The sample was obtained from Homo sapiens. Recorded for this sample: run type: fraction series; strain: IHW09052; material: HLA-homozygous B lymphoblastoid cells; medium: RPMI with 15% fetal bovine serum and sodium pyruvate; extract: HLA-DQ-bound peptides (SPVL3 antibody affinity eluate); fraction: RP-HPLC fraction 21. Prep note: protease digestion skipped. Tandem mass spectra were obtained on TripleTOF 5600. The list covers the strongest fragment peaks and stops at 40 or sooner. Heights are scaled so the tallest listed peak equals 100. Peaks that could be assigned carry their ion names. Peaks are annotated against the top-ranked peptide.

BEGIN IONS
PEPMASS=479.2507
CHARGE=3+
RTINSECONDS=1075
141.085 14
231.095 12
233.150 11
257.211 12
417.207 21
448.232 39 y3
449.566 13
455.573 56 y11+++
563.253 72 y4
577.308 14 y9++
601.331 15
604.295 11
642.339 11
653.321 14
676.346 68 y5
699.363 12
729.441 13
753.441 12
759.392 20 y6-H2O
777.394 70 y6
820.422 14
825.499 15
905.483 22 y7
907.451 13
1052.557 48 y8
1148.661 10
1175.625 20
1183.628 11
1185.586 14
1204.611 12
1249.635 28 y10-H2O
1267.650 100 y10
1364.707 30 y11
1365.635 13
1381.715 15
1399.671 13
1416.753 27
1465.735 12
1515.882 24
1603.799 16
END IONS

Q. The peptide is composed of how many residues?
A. Peptide length = 12 residues.

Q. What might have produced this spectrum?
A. {"APNTFKTLDSWR": "99%"}